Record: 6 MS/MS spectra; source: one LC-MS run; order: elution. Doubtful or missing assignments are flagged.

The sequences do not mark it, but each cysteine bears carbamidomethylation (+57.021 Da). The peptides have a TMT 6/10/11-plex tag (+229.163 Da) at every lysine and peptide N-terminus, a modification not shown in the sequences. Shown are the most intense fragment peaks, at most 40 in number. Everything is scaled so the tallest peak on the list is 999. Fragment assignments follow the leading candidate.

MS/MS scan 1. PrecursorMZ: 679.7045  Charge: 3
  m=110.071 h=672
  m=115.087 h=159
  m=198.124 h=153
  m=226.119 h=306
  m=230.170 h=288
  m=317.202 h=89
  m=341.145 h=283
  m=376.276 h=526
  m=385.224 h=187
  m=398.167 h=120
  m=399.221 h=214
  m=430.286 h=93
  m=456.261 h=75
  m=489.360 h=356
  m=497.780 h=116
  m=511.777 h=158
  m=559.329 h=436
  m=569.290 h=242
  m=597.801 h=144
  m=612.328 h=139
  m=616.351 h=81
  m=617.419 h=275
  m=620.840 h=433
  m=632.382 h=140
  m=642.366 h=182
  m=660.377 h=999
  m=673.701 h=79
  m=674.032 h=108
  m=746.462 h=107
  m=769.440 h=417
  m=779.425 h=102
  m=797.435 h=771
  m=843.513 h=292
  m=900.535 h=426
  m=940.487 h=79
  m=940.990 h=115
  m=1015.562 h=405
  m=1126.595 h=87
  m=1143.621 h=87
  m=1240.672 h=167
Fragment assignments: immonium H = 110.071, PQ-CO internal = 198.124, PQ internal = 226.119, tag ion = 230.170, b1 = 317.202, PQD internal = 341.145, y1 = 376.276, PQDG internal = 398.167, b5++ = 399.221, b2 = 430.286, y2 = 489.360, b7++ = 511.777, b3 = 559.329, b8++ = 569.290, b9++ = 597.801, y9-NH3++ = 612.328, y3 = 617.419, y9++ = 620.840, a4 = 632.382, b4-H2O = 642.366, b4 = 660.377, precursor-H2O+++ = 673.701, precursor-NH3+++ = 674.032, y4 = 746.462, a5 = 769.440, b5-H2O = 779.425, b5 = 797.435, y5 = 843.513, y6 = 900.535, y7 = 1015.562, y8-NH3 = 1126.595, y8 = 1143.621, y9 = 1240.672
Best hit: SLETHPQDGPEQLK [very strong]
Measured neutral mass: 2036.092 Da
Peptide ends: one end was not made by the enzyme
Stretches of unproven order: none

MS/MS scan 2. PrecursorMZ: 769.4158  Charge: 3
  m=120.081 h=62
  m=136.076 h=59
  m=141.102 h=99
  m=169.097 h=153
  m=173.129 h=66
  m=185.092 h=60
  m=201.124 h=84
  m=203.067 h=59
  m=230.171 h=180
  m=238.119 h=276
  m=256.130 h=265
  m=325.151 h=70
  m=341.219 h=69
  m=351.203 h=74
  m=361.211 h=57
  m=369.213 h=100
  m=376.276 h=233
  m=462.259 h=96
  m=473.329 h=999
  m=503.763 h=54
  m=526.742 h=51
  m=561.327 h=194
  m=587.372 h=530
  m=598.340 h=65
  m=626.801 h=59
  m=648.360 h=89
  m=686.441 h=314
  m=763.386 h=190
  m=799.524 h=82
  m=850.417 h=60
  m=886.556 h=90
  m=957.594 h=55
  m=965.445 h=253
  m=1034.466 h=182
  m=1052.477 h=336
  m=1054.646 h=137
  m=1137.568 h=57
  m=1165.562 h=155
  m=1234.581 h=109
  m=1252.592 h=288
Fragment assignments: PA-CO internal = 141.102, PA internal = 169.097, TV-CO internal = 173.129, SP internal = 185.092, TV internal = 201.124, SD internal = 203.067, tag ion = 230.171, SPA-H2O internal = 238.119, SPA internal = 256.130, b1 = 361.211, LSPA internal = 369.213, y1 = 376.276, b2 = 462.259, y2 = 473.329, b3 = 561.327, y3 = 587.372, b4 = 648.360, y4 = 686.441, b5 = 763.386, y5 = 799.524, b6 = 850.417, y6 = 886.556, y7 = 957.594, b7 = 965.445, b8-H2O = 1034.466, b8 = 1052.477, y8 = 1054.646, a9 = 1137.568, b9 = 1165.562, b10-H2O = 1234.581, b10 = 1252.592
Best hit: MTVSDSDSLSPASLVNPK [very strong]
Measured neutral mass: 2305.226 Da
Stretches of unproven order: none

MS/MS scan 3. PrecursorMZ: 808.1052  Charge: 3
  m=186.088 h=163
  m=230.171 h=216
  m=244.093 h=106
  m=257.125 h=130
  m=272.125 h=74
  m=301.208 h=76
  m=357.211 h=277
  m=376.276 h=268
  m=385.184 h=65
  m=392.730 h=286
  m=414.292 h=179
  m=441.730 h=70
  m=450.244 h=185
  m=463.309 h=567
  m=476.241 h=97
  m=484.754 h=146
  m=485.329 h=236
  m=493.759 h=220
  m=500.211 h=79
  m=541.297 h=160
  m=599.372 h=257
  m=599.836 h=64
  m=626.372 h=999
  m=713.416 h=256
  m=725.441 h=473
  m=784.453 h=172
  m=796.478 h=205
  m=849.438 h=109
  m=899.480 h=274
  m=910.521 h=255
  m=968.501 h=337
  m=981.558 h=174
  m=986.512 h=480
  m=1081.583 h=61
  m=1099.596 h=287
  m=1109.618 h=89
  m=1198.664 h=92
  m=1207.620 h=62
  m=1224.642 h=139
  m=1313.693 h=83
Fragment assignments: AN internal = 186.088, tag ion = 230.171, N(+0.98)GA internal = 244.093, AAN internal = 257.125, VN(+0.98)G internal = 272.125, b1 = 301.208, y1 = 376.276, b2 = 414.292, y2 = 463.309, b3 = 485.329, b4 = 599.372, y3 = 626.372, b5 = 713.416, y4 = 725.441, b6 = 784.453, y5 = 796.478, b7 = 899.480, y6 = 910.521, b8-H2O = 968.501, y7 = 981.558, b8 = 986.512, b9-H2O = 1081.583, b9 = 1099.596, y9 = 1109.618, b10 = 1198.664, y10-NH3 = 1207.620, y10 = 1224.642, b11 = 1313.693
Best hit: ALANNADSLVN(+0.98)GAANAVYSK [very strong]
Measured neutral mass: 2421.294 Da
Stretches of unproven order: G12-A13

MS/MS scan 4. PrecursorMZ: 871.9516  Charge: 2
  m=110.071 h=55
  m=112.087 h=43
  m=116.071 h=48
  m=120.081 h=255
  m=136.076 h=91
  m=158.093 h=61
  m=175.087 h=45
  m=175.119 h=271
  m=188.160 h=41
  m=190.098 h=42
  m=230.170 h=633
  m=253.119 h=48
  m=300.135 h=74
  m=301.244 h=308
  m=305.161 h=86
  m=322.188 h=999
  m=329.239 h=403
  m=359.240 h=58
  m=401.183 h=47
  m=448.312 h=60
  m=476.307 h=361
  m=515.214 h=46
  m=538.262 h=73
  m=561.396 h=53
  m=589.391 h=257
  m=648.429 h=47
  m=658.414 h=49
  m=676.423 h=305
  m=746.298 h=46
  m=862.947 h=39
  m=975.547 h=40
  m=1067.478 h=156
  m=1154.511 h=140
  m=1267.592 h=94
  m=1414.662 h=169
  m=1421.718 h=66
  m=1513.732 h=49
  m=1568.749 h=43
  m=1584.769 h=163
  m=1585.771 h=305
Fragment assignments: immonium R-NH3 = 112.087, immonium F = 120.081, y1-NH3 = 158.093, y1 = 175.119, tag ion = 230.170, PW(+15.99) internal = 300.135, a1 = 301.244, y2-NH3 = 305.161, y2 = 322.188, b1 = 329.239, PW(+15.99)T internal = 401.183, a2 = 448.312, b2 = 476.307, y4 = 538.262, a3 = 561.396, b3 = 589.391, a4 = 648.429, b4-H2O = 658.414, b4 = 676.423, PW(+15.99)TETD internal = 746.298, precursor-H2O++ = 862.947, b6 = 975.547, y8 = 1067.478, y9 = 1154.511, y10 = 1267.592, y11 = 1414.662, b10 = 1421.718
Best hit: VFLSPW(+15.99)TETDFR [weak]; else VFLSP(+15.99)WTETDFR [very weak]
Localization is not certain.
Measured neutral mass: 1741.889 Da

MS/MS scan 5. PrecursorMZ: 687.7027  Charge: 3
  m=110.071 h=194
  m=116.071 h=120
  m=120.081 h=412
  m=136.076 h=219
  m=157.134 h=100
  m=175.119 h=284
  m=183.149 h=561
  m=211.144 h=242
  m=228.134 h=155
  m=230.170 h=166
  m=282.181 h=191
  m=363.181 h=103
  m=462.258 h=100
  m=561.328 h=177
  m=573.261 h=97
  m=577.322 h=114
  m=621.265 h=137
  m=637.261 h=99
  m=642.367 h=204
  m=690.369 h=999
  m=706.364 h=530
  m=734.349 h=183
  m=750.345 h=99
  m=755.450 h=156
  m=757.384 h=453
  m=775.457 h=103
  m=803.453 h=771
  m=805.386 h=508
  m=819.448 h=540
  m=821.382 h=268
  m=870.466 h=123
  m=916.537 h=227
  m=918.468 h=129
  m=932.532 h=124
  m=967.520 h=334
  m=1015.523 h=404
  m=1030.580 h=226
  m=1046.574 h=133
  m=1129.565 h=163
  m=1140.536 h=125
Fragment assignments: y1 = 175.119, tag ion = 230.170, PIA internal = 282.181, y3 = 363.181, b3 = 577.322, y5 = 621.265, b4-CH4SO = 642.367, b4 = 706.364, y6 = 734.349, b5-CH4SO = 755.450, y7 = 805.386, b5 = 819.448, y8 = 918.468, b6 = 932.532, y9 = 1015.523, b7 = 1046.574, y10 = 1129.565
Best hit: M(+15.99)TVELINPIAIEQ(+0.98)GMR [strong]
From protein: Elongation factor Tu (tuf, P33171)
Measured neutral mass: 2060.086 Da
Stretches of unproven order: M1-V3, E12-Q13, G14-M15

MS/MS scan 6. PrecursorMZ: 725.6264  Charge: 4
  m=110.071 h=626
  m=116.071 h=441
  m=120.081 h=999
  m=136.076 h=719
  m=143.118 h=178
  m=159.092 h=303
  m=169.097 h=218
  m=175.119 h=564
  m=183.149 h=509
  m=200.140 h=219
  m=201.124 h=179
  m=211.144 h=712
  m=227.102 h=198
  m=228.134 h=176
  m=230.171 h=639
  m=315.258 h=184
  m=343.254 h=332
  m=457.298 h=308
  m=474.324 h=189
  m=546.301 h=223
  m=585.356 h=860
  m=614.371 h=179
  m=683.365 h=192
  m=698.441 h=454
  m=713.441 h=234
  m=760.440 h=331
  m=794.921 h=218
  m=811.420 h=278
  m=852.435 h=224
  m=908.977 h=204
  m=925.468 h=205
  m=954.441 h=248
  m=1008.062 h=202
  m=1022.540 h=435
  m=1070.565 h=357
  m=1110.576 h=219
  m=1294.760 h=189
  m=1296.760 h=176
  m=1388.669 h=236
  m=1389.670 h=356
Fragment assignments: immonium H = 110.071, immonium Y = 136.076, immonium W = 159.092, y1 = 175.119, PL-CO internal = 183.149, PL internal = 211.144, tag ion = 230.171, a1 = 315.258, b1 = 343.254, b2 = 457.298, y5 = 546.301, b3 = 585.356, y6 = 683.365, b4 = 698.441, y7 = 811.420, b7 = 1070.565, y9 = 1110.576, y11 = 1388.669, y11 iso1 = 1389.670
Best hit: LNQLQEDMPLVYDWLQHAQATR via the M+1 peak [very strong]
Measured neutral mass: 2898.476 Da (M+1 peak)
Stretches of unproven order: Q5-D7, M8-V11, Y12-D13, W14-L15, A18-T21

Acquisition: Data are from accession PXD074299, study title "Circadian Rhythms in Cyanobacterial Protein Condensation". Organism of origin: Synechococcus elongatus PCC 7942 = FACHB-805. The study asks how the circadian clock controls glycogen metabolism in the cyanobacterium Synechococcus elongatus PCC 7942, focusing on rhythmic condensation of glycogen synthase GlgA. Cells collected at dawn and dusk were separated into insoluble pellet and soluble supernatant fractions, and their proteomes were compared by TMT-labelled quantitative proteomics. Conditions of this sample: strain: PCC 7942; time: dawn; extract: insoluble pellet fraction. Digested with trypsin. The spectra come from Orbitrap Fusion Lumos, and fragmentation was by HCD.